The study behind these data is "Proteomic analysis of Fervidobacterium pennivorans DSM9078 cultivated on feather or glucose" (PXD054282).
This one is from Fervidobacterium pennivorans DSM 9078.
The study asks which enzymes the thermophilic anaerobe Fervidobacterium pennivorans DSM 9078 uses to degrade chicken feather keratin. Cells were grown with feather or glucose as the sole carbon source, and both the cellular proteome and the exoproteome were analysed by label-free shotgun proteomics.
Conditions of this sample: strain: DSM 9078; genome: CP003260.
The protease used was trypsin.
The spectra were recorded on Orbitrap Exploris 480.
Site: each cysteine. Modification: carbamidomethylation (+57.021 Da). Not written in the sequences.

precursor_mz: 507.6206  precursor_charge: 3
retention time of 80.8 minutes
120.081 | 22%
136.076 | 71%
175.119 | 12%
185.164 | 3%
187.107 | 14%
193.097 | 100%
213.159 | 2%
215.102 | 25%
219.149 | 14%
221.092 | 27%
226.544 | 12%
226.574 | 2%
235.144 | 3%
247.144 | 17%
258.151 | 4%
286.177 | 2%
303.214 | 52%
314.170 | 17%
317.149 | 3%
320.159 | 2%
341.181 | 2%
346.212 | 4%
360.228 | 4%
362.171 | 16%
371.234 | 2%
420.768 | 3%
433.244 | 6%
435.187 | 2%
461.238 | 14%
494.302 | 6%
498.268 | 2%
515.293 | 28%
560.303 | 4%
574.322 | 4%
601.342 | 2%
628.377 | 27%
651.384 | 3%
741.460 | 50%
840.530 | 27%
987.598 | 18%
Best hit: GYVDVFVILPDKR, probability 99%
PTMs: none
Chemical formula: C72H113N17O19
Matched intensity: 93%
Bond coverage: 10 of 12
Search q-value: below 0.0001
From protein: Methyl-accepting chemotaxis protein (Ferpe_0367, H9UAG4)
Species: Fervidobacterium pennivorans
Measured neutral mass: 1519.840 Da
Stretches of unproven order: G1-Y2, P10-D11
Peak identities: 193.10 [a2] | 136.08 [immonium Y] | 303.21 [y2] | 741.46 [y6] | 515.29 [y4] | 628.38 [y5] | 221.09 [b2] | 840.53 [y7] | 215.10 [int. VD] | 120.08 [immonium F] | 987.60 [y8] | 314.17 [int. VDV] | 247.14 [int. VF] | 362.17 [int. DVF] | 461.24 [int. VDVF] | 219.15 [int. VF-CO] | 187.11 [int. VD-CO] | 175.12 [y1] | 494.30 [y8^2+] | 258.15 [y4^2+] | 346.21 [int. VFV] | 360.23 [int. FVI] | 420.77 [y7^2+] | 185.16 [int. VI-CO] | 341.18 [int. PDK] | 371.23 [y6^2+] | 435.19 [b4] | 213.16 [int. VI] | 498.27 [y4-NH3] | 320.16 [b3]